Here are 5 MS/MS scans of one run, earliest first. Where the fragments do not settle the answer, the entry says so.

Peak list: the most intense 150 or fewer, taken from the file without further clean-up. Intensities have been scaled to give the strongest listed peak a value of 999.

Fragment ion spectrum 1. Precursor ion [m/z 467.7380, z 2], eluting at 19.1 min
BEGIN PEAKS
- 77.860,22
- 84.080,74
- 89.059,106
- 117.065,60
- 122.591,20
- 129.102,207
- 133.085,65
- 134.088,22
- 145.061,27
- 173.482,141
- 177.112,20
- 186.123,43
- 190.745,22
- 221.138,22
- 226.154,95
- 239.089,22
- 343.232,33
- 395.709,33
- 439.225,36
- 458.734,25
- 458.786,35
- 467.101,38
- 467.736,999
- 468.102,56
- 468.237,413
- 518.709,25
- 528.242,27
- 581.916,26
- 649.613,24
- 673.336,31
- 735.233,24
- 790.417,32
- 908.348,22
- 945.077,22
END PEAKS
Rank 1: no confident match

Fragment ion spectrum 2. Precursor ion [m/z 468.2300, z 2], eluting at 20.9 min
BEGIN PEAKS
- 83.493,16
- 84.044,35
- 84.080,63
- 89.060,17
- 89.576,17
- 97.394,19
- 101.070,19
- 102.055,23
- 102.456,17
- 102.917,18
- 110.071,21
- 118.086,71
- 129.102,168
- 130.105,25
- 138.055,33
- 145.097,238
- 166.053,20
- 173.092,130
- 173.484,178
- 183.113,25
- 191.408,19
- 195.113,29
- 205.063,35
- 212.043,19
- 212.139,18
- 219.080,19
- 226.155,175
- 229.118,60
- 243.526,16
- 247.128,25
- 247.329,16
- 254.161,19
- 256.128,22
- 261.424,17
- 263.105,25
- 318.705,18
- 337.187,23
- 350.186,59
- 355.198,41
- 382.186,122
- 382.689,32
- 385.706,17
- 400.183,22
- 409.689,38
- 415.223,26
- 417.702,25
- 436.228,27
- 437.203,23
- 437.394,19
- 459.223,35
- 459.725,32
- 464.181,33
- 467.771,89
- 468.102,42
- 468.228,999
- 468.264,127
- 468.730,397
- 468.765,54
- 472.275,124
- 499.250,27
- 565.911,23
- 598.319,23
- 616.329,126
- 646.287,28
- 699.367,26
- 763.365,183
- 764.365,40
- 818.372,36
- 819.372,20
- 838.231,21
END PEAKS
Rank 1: TAM[Oxidation]GSPKEV
Confidence: 0.95
Mods: oxidation on M3 | Taxon: Homo sapiens
Marked peaks: 84.044 E-H2O immonium; 84.080 K-NH3 immonium; 102.055 E immonium; 118.086 y1; 145.097 a2; 173.092 b2; 205.063 int. M[Oxidation]G; 219.080 int. AM[Oxidation]; 226.155 int. PK; 229.118 y2-H2O; 247.128 y2; 256.128 b3-CH4SO; 337.187 int. PKE-H2O; 350.186 y7-CH4SO²⁺; 355.198 int. PKE; 382.186 y7²⁺; 382.689 y7²⁺+i; 385.706 y8-CH4SO²⁺; 400.183 b5-CH4SO; 409.689 b8²⁺; 417.702 y8²⁺; 436.228 parent-CH4SO²⁺; 459.223 parent-H2O²⁺; 459.725 parent-H2O²⁺+i; 464.181 b5; 468.228 parent²⁺; 468.730 parent²⁺+i; 472.275 y4; 598.319 y6-H2O; 616.329 y6; 699.367 y7-CH4SO; 763.365 y7; 764.365 y7+i; 818.372 b8; 819.372 b8+i

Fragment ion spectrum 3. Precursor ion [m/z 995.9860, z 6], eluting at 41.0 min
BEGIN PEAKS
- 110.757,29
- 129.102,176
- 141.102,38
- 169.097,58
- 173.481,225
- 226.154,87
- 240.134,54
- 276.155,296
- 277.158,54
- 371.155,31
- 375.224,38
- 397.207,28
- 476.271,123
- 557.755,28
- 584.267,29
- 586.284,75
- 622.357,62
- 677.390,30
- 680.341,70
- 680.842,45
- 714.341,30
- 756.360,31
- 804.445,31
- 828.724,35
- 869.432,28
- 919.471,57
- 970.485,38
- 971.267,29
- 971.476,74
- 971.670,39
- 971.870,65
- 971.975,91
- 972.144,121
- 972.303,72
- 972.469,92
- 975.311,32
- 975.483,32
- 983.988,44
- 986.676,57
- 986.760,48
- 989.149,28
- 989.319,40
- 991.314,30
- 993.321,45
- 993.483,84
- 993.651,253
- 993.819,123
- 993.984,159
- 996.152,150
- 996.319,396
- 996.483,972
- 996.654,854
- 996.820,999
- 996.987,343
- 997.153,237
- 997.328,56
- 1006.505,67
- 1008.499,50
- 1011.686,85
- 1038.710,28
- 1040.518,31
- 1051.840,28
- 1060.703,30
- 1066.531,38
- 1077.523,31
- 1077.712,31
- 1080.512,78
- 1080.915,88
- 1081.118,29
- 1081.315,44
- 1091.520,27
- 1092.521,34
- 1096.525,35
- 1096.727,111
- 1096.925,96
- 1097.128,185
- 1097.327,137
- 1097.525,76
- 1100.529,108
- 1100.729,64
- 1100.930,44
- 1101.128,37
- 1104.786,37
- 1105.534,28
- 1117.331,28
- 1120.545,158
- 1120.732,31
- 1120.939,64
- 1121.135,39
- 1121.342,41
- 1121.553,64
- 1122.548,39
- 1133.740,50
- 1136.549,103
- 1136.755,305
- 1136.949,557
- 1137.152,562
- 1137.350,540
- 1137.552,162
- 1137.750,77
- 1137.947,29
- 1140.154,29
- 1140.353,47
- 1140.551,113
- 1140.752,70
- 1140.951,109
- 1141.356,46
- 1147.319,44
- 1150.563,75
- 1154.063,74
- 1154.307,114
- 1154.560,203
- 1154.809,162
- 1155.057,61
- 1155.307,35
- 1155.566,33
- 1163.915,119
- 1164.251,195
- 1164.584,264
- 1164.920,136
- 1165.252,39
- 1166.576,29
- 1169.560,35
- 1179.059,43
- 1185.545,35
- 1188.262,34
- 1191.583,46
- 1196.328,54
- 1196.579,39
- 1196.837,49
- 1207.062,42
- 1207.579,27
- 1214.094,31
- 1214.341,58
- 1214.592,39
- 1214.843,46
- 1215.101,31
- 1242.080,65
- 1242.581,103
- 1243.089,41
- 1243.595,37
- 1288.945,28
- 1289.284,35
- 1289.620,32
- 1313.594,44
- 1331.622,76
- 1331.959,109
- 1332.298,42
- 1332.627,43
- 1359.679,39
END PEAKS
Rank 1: not identified

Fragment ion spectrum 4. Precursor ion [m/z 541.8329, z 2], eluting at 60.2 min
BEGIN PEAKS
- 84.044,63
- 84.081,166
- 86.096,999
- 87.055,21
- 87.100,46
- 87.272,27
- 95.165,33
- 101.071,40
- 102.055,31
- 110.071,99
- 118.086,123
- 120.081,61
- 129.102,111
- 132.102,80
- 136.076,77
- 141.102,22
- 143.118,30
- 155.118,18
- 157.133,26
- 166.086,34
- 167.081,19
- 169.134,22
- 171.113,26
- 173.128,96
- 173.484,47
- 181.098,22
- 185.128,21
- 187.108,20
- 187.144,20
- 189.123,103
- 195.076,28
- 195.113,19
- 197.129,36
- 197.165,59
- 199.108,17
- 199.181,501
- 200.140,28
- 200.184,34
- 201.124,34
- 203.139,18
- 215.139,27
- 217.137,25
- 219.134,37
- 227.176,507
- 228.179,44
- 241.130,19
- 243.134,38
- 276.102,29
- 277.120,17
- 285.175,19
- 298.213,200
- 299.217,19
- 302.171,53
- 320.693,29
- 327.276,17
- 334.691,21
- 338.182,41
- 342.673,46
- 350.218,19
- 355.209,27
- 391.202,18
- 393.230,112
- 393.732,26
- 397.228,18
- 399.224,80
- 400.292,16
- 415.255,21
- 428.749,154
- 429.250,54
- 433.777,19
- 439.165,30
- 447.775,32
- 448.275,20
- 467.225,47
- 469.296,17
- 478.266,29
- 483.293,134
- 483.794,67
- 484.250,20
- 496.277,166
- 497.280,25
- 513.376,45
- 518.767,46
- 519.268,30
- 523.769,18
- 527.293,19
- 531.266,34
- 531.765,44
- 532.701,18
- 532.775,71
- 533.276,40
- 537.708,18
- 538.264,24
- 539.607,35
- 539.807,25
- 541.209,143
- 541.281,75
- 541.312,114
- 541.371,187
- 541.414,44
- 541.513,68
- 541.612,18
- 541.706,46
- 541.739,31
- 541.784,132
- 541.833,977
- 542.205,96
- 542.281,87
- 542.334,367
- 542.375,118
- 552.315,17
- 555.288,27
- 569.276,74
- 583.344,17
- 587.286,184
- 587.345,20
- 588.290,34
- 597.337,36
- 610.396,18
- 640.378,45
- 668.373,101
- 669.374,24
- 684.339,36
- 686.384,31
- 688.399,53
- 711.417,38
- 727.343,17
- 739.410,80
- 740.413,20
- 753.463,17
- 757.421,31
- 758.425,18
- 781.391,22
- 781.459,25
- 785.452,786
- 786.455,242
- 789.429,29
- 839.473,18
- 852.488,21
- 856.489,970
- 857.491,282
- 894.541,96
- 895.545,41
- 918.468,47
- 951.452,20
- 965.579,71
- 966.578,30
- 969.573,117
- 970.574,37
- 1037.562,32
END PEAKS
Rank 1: ILAPTRELAV
Confidence: 0.60
Also possible: ILAPTREIAV, 0.40
The sequence fits with Ile and with Leu.
Marked peaks (best match): 84.044 E-H2O immonium; 86.096 L/I immonium; 87.100 L/I immonium+i; 102.055 E immonium; 118.086 y1; 157.133 int. LA-CO; 171.113 y2-H2O; 181.098 int. PT-H2O; 185.128 int. LA; 189.123 y2; 199.108 int. PT; 199.181 a2; 200.184 a2+i; 215.139 int. EL-CO; 227.176 b2; 228.179 b2+i; 243.134 int. EL; 285.175 y5-H2O²⁺; 298.213 b3; 299.217 b3+i; 355.209 int. PTR; 393.230 y7²⁺; 393.732 y7²⁺+i; 428.749 y8²⁺; 429.250 y8²⁺+i; 447.775 b8²⁺; 448.275 b8²⁺+i; 483.293 b9²⁺; 483.794 b9²⁺+i; 484.250 int. PTRE; 541.833 parent²⁺; 542.334 parent²⁺+i; 597.337 int. PTREL; 668.373 int. PTRELA; 669.374 int. PTRELA+i; 688.399 y6; 753.463 a7; 781.459 b7; 785.452 y7; 786.455 y7+i; 856.489 y8; 857.491 y8+i; 894.541 b8; 895.545 b8+i; 965.579 b9; 966.578 b9+i; 969.573 y9; 970.574 y9+i

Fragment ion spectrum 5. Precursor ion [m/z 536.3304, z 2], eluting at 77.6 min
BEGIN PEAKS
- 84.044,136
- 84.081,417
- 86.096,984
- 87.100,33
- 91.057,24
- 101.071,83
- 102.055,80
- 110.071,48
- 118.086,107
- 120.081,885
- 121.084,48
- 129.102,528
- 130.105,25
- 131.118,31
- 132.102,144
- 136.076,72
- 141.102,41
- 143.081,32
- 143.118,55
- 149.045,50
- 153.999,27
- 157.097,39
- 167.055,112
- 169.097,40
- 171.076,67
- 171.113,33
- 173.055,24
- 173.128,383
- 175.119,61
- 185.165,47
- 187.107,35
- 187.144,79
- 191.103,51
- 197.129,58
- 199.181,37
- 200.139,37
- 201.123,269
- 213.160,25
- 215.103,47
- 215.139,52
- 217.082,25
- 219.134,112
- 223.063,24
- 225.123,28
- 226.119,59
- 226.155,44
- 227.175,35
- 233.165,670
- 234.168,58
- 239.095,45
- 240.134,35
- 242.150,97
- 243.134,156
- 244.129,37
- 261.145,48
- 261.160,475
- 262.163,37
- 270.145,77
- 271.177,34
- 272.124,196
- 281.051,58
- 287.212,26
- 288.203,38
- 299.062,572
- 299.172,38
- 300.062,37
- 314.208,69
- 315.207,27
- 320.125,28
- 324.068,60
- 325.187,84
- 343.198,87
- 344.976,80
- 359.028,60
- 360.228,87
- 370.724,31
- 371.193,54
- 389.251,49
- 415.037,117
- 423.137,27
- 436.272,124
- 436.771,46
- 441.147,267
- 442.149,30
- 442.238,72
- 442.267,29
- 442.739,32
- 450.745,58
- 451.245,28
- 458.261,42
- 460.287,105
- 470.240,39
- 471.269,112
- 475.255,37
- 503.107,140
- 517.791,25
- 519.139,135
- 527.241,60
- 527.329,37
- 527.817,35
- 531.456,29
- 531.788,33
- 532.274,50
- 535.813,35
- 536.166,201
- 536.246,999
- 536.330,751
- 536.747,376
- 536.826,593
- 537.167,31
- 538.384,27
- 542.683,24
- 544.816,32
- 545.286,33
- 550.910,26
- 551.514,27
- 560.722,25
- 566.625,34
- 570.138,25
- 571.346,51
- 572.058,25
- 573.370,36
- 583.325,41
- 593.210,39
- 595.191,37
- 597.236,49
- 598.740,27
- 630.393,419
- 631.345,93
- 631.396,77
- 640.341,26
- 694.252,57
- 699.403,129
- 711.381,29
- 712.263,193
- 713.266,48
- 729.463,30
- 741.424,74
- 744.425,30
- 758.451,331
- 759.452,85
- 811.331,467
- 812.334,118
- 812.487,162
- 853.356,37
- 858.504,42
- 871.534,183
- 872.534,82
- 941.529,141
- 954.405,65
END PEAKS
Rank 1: SLLQGLATLR
Confidence: 0.99
Mods: none | Taxon: Homo sapiens
Marked peaks: 84.044 Q-NH3 immonium; 86.096 L/I immonium; 87.100 L/I immonium+i; 101.071 Q immonium; 173.128 a2; 175.119 y1; 201.123 b2; 242.150 int. GLA; 271.177 y2-NH3; 288.203 y2; 299.172 int. LQG; 314.208 b3; 315.207 b3+i; 343.198 int. GLAT; 370.724 y7-H2O²⁺; 389.251 y3; 436.272 y8²⁺; 436.771 y8²⁺+i; 442.267 b4; 460.287 y4; 527.329 parent-H2O²⁺; 527.817 parent-NH3²⁺; 536.330 parent²⁺; 573.370 y5; 630.393 y6; 631.396 y6+i; 741.424 y7-NH3; 758.451 y7; 759.452 y7+i; 871.534 y8; 872.534 y8+i

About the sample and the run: This sample is of Homo sapiens origin. Experimental condition: run type: fraction series; strain: SK-N-MC expressing HLA-A*02:01; material: cells; health: Ewing sarcoma; treatment: interferon gamma; dose: 100 IU/mL; time: 24 h; extract: HLA class I peptides (bb7.2 immunoprecipitation); fraction: 10. Digestion protocol: none (no protease). Acquisition details: instrument Orbitrap Fusion, fragmentation HCD.